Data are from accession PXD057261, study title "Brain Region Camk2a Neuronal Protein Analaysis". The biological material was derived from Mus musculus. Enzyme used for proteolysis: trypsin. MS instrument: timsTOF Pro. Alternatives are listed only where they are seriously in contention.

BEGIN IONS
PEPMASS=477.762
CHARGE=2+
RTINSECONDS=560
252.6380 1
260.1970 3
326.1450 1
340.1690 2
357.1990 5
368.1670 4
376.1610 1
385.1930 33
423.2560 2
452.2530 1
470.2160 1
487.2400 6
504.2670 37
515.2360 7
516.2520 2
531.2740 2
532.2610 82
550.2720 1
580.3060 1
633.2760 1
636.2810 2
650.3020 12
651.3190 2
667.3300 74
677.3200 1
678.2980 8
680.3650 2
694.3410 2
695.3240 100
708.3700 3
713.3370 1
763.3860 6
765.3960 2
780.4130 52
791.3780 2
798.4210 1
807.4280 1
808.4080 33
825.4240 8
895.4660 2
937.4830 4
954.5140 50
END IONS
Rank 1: RNNFYIK
Reliability: 99%
Modifications: none
Explained intensity: 87%
Cleavages seen: 4 of 6
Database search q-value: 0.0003
Interpreted peaks: 260.1970 -> y2; 357.1990 -> a3; 368.1670 -> b3-NH3; 376.1610 -> internal-NNF; 385.1930 -> b3; 423.2560 -> y3; 504.2670 -> a4; 515.2360 -> b4-NH3; 532.2610 -> b4; 667.3300 -> a5; 677.3200 -> b5-H2O; 678.2980 -> b5-NH3; 695.3240 -> b5; 780.4130 -> a6; 791.3780 -> b6-NH3; 808.4080 -> b6; 954.5140 -> precursor